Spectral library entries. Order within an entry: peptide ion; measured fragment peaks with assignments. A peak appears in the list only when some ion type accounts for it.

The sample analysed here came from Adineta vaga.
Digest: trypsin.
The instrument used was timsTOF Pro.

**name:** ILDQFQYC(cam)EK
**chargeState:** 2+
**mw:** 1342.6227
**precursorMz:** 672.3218
mz         Rel. Int.  label
================================
227.177    3          b2
244.094    11         int DQ
258.145    4          y2-H2O
276.156    6          y2
290.080    2          int C(cam)E
324.103    2          int YC(cam)
342.203    18         b3
357.176    13         int LDQ
364.157    2          y5^2+
391.162    8          int DQF
404.193    3          int QFQ
419.165    2          y3-NH3
436.188    38         y3
442.267    3          a4
453.146    4          int YC(cam)E
453.234    3          b4-NH3
470.264    14         b4
493.217    5          y7-NH3^2+
501.723    4          y7^2+
504.249    7          int LDQF
519.221    4          int DQFQ
550.231    4          y8-H2O^2+
550.724    5          y8-NH3^2+
559.238    8          y8^2+
581.203    2          int QYC(cam)E
582.231    3          y4-NH3
589.336    9          a5
599.248    86         y4
607.262    3          y9-NH3^2+
615.776    9          y9^2+
617.333    16         b5
663.315    2          prec-H2O^2+
663.810    6          prec-NH3^2+
709.299    15         y5-H2O
710.287    30         y5-NH3
727.309    61         y5
745.391    9          b6
857.349    5          y6-NH3
874.378    75         y6
984.421    4          y7-H2O
985.410    28         y7-NH3
1002.432   40         y7
1099.455   5          y8-H2O
1100.441   15         y8-NH3
1117.463   100        y8
1213.528   2          y9-NH3
1230.545   14         y9
Confidence: high

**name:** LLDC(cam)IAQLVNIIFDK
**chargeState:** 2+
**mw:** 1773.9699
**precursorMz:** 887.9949
mz         Rel. Int.  label
================================
227.176    11         b2
276.064    9          int DC(cam)
342.203    21         b3
389.151    18         int LDC(cam)
391.202    13         y3-H2O
409.210    70         y3
474.239    10         a4
502.233    84         b4
522.291    100        y4
587.325    34         a5
615.318    52         b5
686.359    52         b6
749.422    53         y6
797.391    10         b7-NH3
814.412    35         b7
848.486    85         y7
879.476    10         prec-NH3^2+
927.487    23         b8
961.567    54         y8
1026.560   10         b9
1072.602   10         y9-NH3
1089.628   50         y9
1140.611   16         b10
1143.635   15         y10-NH3
1160.665   83         y10
1273.750   21         y11
Confidence: high

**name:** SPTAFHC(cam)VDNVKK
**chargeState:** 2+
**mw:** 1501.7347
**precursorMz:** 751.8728
mz         Rel. Int.  label
================================
275.208    26         y2
286.139    14         b3
339.166    27         b4-H2O
357.176    23         b4
397.163    10         int HC(cam)V
417.216    11         int PTAF
441.699    8          b8-H2O^2+
486.241    9          b5-H2O
488.321    50         y4
500.248    17         y8^2+
504.243    45         b5
565.244    30         b10^2+
565.285    9          y9-NH3^2+
603.346    9          y5
609.313    27         y10^2+
613.306    37         a6
623.295    11         b6-H2O
641.309    59         b6
650.827    13         y11-H2O^2+
659.832    30         y11^2+
702.413    50         y6
708.361    30         y12^2+
742.868    70         prec-H2O^2+
743.368    100        prec-NH3^2+
801.330    38         b7
844.439    7          y7-H2O
862.447    79         y7
900.408    19         b8
901.408    19         b8 isotope
982.490    7          y8-NH3
999.500    92         y8
1015.433   36         b9
1129.471   22         b10
1129.539   10         y9-NH3
1146.568   17         y9
1217.616   8          y10
1228.539   53         b11
1318.656   12         y11
Confidence: high

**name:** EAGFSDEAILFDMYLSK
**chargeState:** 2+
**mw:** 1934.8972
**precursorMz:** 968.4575
mz         Rel. Int.  label
================================
258.111    33         b3
347.230    14         y3
407.157    24         int GFSD
474.199    40         b5-H2O
607.234    40         b6
718.272    45         b7-H2O
736.280    67         b7
756.363    89         y6
807.322    32         b8
902.395    44         b9-H2O
903.428    100        y7
959.465    37         prec-H2O^2+
1016.515   99         y8
1129.610   22         y9
1200.632   42         y10
1531.724   14         y13
Confidence: high

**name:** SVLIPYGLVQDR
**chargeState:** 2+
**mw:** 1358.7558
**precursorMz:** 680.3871
mz         Rel. Int.  label
================================
300.192    24         b3
318.144    2          int PYG
385.284    3          a4
413.276    4          b4
418.206    1          y3
431.232    3          int IPYG
474.252    13         y8^2+
517.276    3          y4
530.299    2          int PYGLV
530.794    3          y9^2+
630.358    1          y5
670.357    1          y6-NH3
687.379    13         y6
850.442    12         y7
929.487    2          y8-H2O
930.474    4          y8-NH3
947.497    100        y8
1060.581   7          y9
1173.661   2          y10
1174.663   3          y10 isotope
Confidence: high